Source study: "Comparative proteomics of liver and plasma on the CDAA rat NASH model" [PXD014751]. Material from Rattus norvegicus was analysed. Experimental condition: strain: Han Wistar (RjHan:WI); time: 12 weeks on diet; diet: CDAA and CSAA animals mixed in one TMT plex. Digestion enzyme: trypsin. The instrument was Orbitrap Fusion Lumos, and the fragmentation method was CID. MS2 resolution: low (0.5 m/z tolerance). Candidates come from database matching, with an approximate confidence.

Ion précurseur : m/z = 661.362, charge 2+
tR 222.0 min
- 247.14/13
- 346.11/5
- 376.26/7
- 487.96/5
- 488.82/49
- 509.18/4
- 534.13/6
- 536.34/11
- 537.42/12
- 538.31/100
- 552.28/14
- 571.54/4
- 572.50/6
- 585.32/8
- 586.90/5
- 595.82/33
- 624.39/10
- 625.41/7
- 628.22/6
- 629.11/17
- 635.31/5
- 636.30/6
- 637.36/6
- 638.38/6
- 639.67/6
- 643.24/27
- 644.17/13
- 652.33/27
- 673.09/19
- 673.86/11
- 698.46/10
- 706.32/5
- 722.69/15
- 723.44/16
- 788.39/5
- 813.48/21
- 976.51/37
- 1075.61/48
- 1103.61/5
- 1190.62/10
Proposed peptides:
  [+229.1629]-NLQLDYVDL 0.99
Modifications: a TMT 6/10/11-plex tag on the N-terminus
Calculated monoisotopic mass: 1320.7128 Da
Cleavages seen: 6 of 8
Measured neutral mass: 1320.709 Da
Specificity: one end was not made by the enzyme
Residues the ladder does not order: N1-Q3
Ion assignments:
y2 247.14
y3 346.11
y4 509.18
b3 585.32
y5 624.39
prec-18^2 652.33
b4 698.46
b5 813.48
b6 976.51
b7 1075.61
b8 1190.62